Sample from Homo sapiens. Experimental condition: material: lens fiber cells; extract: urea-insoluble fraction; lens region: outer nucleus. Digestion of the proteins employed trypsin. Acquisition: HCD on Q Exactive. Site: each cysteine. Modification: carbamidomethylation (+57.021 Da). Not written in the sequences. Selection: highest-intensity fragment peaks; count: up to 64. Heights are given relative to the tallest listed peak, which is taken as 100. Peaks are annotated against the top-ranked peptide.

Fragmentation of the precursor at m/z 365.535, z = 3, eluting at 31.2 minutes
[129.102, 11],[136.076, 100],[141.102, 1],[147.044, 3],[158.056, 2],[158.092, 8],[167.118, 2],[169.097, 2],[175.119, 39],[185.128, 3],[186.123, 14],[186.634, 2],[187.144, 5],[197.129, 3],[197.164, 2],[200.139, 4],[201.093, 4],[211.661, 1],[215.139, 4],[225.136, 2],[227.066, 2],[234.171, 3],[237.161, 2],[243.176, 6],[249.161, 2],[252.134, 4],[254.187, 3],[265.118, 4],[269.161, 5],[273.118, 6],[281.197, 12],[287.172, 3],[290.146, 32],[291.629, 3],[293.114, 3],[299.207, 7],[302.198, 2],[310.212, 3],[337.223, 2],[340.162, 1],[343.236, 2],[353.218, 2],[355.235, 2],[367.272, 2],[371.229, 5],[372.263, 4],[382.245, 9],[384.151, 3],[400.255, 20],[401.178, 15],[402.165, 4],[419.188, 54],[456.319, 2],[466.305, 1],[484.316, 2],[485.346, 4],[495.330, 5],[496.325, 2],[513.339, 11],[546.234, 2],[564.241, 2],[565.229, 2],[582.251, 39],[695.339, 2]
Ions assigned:
y1 +R 175.12
y2 +D 290.15
y3 +E 419.19
y4 +Y 582.25
y4^2 291.63
y5 +L 695.34
b2 +GK 186.12
b3 +I 299.21
b4 +T 400.26
b5 +L 513.34
y1-NH3 158.09
y2-NH3 273.12
y3-H2O 401.18
y3-NH3 402.17
y3-H2O^2 201.09
y4-H2O 564.24
y4-NH3 565.23
b2-NH3 169.10
b3-H2O 281.20
b3-H2O^2 141.10
b4-H2O 382.25
b5-H2O 495.33
a4 372.26
a5 485.35
int(IT-CO) 187.14
int(IT-H2O) 197.13
int(IT) 215.14
int(YE-CO) 265.12
int(YE) 293.11
int(KIT) 343.24
int(KITL) 456.32
Imm-Y 136.08
Peptide: GKITLYEDR - firm, 99%
Modifications: none | Intensity explained: 82% | Bond coverage: 7 of 8 | Protein: Gamma-crystallin D (CRYGD, P07320) | Organism: Homo sapiens | Precursor neutral mass: 1093.583 Da